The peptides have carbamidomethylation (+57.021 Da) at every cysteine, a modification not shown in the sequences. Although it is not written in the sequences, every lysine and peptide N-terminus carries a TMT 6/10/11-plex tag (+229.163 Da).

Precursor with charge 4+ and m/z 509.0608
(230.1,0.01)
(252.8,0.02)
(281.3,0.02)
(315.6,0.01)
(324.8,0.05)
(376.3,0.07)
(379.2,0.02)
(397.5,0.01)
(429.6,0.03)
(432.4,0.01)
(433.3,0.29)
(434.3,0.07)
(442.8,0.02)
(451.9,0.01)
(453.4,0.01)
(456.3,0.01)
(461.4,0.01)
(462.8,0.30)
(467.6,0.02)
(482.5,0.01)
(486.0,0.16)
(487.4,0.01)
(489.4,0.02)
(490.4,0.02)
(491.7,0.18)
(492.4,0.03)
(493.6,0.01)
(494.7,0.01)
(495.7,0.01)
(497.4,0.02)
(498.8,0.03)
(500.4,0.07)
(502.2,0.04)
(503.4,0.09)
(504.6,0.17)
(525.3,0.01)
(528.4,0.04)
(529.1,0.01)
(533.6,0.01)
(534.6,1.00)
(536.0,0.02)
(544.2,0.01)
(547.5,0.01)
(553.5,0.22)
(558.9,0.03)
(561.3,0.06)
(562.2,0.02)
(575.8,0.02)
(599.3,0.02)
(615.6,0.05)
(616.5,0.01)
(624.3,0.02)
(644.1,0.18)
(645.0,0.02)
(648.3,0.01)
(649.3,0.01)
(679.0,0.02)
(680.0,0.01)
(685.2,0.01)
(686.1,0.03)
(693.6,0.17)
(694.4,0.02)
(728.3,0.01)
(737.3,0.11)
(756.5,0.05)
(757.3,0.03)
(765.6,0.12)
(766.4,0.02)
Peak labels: 281.3 (y4^2), 324.8 (y5^2), 376.3 (y1), 433.3 (y2), 434.3 (y2+i), 558.9 (b8^2), 561.3 (y4), 562.2 (y4+i), 615.6 (b9^2), 644.1 (b10^2), 693.6 (b11^2), 737.3 (b12^2), 765.6 (b13^2)
Best candidate: QPQGHLLLIGVSGAGK
Confidence: 98%
Molecular formula: C86[13C]8H159N23[15N]2O24
Calculated monoisotopic mass: 2032.2199 Da
Precursor error: -2.8 ppm
Share of listed intensity explained: 29%
Bond coverage: 8 of 15
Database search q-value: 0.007
Source protein: Cytoplasmic dynein 1 heavy chain 1 (DYNC1H1, Q14204)
Location: 2928-2943
Organism: Homo sapiens
Precursor neutral mass: 2032.214 Da
Order taken from the database: Q1-L8

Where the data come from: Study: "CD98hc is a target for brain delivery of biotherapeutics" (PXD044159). Species of origin: Homo sapiens. Proteins were proteolysed with trypsin. MS/MS on Orbitrap Fusion, fragmentation by CID. Fragment masses are of low resolution, good to about 0.5 m/z.